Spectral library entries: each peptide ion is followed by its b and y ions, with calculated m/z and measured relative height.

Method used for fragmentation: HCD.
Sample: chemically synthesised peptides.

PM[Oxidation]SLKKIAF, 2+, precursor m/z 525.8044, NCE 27
166.086	585	y1
237.123	249	y2
245.095	231	b2
332.127	48	b3
351.204	61	b6^2
407.746	194	b7^2
443.265	999	b8^2
445.212	60	b4
477.278	179	y8^2
478.302	86	y4
573.307	37	b5
606.397	55	y5
701.401	105	b6
719.481	38	y6
806.513	325	y7
814.486	199	b7
953.549	66	y8

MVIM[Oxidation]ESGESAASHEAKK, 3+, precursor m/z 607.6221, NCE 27
147.113	19	y1
231.116	240	b2
344.200	41	b3
350.193	7	y6^2
385.711	7	y7^2
464.746	43	y9^2
475.287	14	y4
491.236	19	b4
557.778	40	y11^2
601.294	127	y12^2
620.278	8	b5
665.815	222	y13^2
699.378	30	y6
738.311	9	b14^2
739.333	570	y14^2
770.416	28	y7
795.875	999	y15^2
837.877	9	b16^2
841.453	23	y8
845.409	182	y16^2
928.485	30	y9
980.406	7	b9
1114.549	8	y11
1201.581	26	y12
1330.623	10	y13

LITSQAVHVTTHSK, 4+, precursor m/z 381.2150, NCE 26
147.113	340	y1
227.175	261	b2
234.145	238	y2
405.217	395	y7^2
432.562	106	y12^3
454.751	328	y8^2
472.251	91	y4
490.270	428	y9^2
554.299	354	y10^2
573.299	356	y5
597.815	999	y11^2
648.339	227	y12^2
672.367	335	y6
809.426	267	y7
908.495	130	y8
979.532	86	y9

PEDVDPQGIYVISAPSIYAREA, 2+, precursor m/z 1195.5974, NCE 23
227.103	70	b2
342.130	149	b3
375.199	34	y3
441.198	127	b4
446.236	79	y4
556.225	999	b5
609.299	175	y5
722.383	27	y6
781.336	137	b7
809.415	30	y7
838.358	59	b8
869.462	14	y16^2
906.468	744	y8
917.989	542	y17^2
951.442	272	b9
975.502	44	y18^2
977.505	203	y9
1064.537	460	y10
1086.552	41	b20^2
1114.505	125	b10
1147.071	14	y21^2
1151.073	79	b21^2
1177.621	429	y11
1213.573	242	b11
1276.690	171	y12
1326.658	194	b12
1413.690	82	b13
1439.753	443	y13
1484.727	141	b14
1552.837	53	y14
1609.858	187	y15
1737.917	24	y16
1781.896	37	b17
1834.970	523	y17
1944.959	23	b18
1949.997	89	y18

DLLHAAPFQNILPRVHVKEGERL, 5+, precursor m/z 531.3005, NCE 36
132.102	46	y1
229.118	134	b2
240.134	28	b4^2
275.653	33	b5^2
288.203	47	y2
302.158	10	y5^2
311.171	191	b6^2
342.202	6	b3
359.698	319	b7^2
366.206	152	y6^2
415.740	121	y7^2
417.246	14	y3
433.232	22	b8^2
440.590	192	y11^3
474.267	168	y4
478.284	248	y12^3
479.261	202	b4
484.270	35	y8^2
497.261	21	b9^2
515.979	142	y13^3
533.804	18	y9^2
550.298	348	b5
553.993	449	y14^3
596.680	241	y15^3
603.310	311	y5
608.341	17	b16^3
611.854	31	y10^2
621.336	999	b6
641.363	17	b17^3
645.702	121	y16^3
660.381	852	y11^2
678.053	243	y17^3
701.732	38	y18^3
716.923	512	y12^2
718.388	83	b7
725.411	24	y19^3
731.405	195	y6
773.465	183	y13^2
830.473	325	y7
830.486	325	y14^2
865.457	71	b8
894.516	84	y15^2
968.050	45	y16^2
993.515	7	b9
1016.576	17	y17^2
1066.600	7	y9

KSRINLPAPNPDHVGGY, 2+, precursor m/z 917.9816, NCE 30
182.081	32	y1
239.103	59	y2
372.235	63	b3
395.193	50	y4
485.319	59	b4
532.251	515	y5
546.320	36	b10^2
599.362	118	b5
652.359	183	b12^2
712.446	324	b6
720.889	999	b13^2
744.331	416	y7
770.423	899	b14^2
798.934	359	b15^2
809.499	52	b7
810.418	47	y15^2
827.445	257	b16^2
853.934	149	y16^2
858.374	43	y8
880.536	576	b8
955.427	318	y9
977.589	39	b9
1026.464	46	y10
1091.632	487	b10
1123.517	251	y11
1303.712	381	b12

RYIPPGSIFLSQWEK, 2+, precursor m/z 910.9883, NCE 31
147.113	678	y1
276.155	335	y2
320.172	136	b2
433.256	999	b3
462.235	635	y3
516.287	292	b9^2
572.829	158	b10^2
590.293	171	y4
677.325	369	y5
771.415	282	b7
832.938	127	y14^2
884.499	539	b8
937.478	253	y7
1031.567	541	b9
1144.651	472	b10
1231.683	394	b11
1359.742	663	b12
1388.721	467	y12
1545.821	131	b13

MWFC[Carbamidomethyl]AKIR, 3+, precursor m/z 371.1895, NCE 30
175.119	282	y1
244.171	13	y4^2
288.203	212	y2
318.127	41	b2
324.187	269	y5^2
397.721	450	y6^2
416.298	183	y3
487.335	643	y4
490.760	64	y7^2
647.366	999	y5
794.434	543	y6

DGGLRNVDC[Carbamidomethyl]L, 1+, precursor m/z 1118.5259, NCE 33
230.077	71	b3
292.133	25	y2
343.161	46	b4
407.159	23	y3
499.262	123	b5
613.305	56	b6
620.271	18	y5
712.374	300	b7
776.372	27	y6
827.401	999	b8
889.456	12	y7
946.477	18	y8
987.431	34	b9
1003.499	908	y9

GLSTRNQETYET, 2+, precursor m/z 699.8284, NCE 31
120.066	316	y1
171.113	151	b2
249.108	144	y2
258.145	44	b3
412.171	37	y3
443.723	68	b8^2
494.246	143	b9^2
515.294	118	b5
575.778	67	b10^2
629.337	84	b6
757.395	206	b7
886.438	882	b8
987.485	999	b9
1150.549	554	b10
1228.544	93	y10
1279.591	105	b11

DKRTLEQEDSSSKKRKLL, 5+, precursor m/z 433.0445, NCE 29
132.102	66	y1
187.144	27	y3^2
245.186	15	y2
291.540	20	y7^3
307.685	65	b5^2
320.550	39	y8^3
349.561	377	y9^3
372.206	166	b6^2
373.281	14	y3
387.903	48	y10^3
393.290	79	y6^2
400.230	21	b3
436.235	448	b7^2
436.806	453	y7^2
480.322	689	y8^2
500.757	303	b8^2
523.838	999	y9^2
529.382	39	y4
558.270	361	b9^2
581.351	479	y10^2
601.786	25	b10^2
614.362	49	b5
645.872	80	y11^2
657.477	76	y5
743.405	60	b6
785.572	19	y6
872.604	20	y7